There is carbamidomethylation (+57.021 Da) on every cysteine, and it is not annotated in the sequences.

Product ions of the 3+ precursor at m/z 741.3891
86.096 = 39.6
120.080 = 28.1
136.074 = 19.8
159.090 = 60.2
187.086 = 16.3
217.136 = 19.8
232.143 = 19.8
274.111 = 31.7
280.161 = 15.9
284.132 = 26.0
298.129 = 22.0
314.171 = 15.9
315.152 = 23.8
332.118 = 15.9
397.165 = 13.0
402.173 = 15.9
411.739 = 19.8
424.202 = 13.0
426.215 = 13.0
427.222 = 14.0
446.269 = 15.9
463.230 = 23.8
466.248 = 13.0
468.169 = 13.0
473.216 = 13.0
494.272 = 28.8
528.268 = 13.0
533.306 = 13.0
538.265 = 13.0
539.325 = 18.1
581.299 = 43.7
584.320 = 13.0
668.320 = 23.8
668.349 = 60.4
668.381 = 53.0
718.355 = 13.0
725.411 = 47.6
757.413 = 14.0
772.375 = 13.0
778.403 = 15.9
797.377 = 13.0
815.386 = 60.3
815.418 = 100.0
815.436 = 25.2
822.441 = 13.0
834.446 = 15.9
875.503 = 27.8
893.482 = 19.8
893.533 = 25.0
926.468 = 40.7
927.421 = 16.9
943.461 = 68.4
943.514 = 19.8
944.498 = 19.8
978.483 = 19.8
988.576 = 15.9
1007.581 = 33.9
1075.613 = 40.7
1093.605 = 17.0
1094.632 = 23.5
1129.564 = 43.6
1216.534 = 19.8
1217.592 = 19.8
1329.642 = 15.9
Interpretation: APWSLLGPALSWQFSSYVGR
Estimated confidence: 0.99
Runners-up: none
Modified residues: none | Molecular formula: C106H152N26O27 | Precursor mass error: +6.0 ppm | Intensity explained: 49% | Backbone bonds with an ion: 12 of 19 | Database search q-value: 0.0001 | Source protein: Signal transducer and activator of transcription 2 (STAT2, P52630) | Residues: 491-510 | Precursor neutral mass: 2221.145 Da
Interpreted peaks: 86.10 imm(L/I); 120.08 imm(F); 136.07 imm(Y); 159.09 imm(W); 232.14 y2; 424.20 b4-H2O; 463.23 y8-H2O²⁺; 494.27 y4; 581.30 y5; 668.35 y6; 668.38 b6; 725.41 b7; 815.42 y7; 822.44 b8; 834.45 y15²⁺; 893.48 b9; 943.46 y8; 988.58 b10-H2O; 1075.61 b11-H2O; 1093.61 b11; 1129.56 y9; 1329.64 y11

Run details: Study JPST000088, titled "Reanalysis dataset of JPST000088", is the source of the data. Sample species: Homo sapiens. Digest: trypsin. Recorded on TripleTOF 5600.